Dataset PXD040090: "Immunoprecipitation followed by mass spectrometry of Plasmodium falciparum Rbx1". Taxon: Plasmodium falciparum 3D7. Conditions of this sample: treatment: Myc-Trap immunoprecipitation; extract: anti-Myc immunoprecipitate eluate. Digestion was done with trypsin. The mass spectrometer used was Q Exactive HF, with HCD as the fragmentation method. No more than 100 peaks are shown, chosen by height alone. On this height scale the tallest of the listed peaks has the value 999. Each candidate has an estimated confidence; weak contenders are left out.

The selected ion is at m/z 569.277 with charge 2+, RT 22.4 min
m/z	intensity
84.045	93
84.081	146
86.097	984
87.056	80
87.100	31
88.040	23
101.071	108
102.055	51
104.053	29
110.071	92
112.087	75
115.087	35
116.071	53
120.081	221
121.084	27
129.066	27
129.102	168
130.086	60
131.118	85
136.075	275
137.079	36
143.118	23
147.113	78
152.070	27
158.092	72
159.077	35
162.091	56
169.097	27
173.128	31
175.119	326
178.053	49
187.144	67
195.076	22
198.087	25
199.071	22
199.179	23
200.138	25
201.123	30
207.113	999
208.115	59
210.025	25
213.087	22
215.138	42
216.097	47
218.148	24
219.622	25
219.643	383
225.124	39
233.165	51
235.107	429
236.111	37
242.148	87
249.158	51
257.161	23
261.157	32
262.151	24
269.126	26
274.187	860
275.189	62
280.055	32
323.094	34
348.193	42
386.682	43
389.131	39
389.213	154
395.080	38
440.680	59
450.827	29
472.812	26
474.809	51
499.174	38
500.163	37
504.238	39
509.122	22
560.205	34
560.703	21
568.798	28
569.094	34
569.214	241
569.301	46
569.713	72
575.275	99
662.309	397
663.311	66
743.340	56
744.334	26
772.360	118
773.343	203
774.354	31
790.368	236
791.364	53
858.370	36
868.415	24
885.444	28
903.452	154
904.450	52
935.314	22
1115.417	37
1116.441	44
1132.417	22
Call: SFIQSADDVR - 0.90
Modified residues: none
Explained intensity: 65%
Backbone bonds with an ion: 8 of 9
Source protein: Pyruvate kinase (PF3D7_0626800, C6KTA4)
Precursor neutral mass: 1136.539 Da
Cleavage: one end was not made by the enzyme
Peaks accounted for:
  84.05 Q-17 immonium
  86.10 L/I immonium
  87.10 L/I immonium isotope
  88.04 D immonium
  101.07 Q immonium
  112.09 R-17 immonium
  120.08 F immonium
  121.08 F immonium isotope
  158.09 y1-17
  159.08 SA internal
  175.12 y1
  198.09 QS-18 internal
  207.11 a2
  208.12 a2 isotope
  216.10 QS internal
  233.17 FI-28 internal
  235.11 b2
  236.11 b2 isotope
  242.15 IQ internal
  257.16 y2-17
  261.16 FI internal
  274.19 y2
  275.19 y2 isotope
  348.19 b3
  386.68 y7-18^2+
  389.13 SADD internal
  389.21 y3
  504.24 y4
  575.28 y5
  662.31 y6
  663.31 y6 isotope
  772.36 y7-18
  773.34 y7-17
  790.37 y7
  885.44 y8-18
  903.45 y8
  904.45 y8 isotope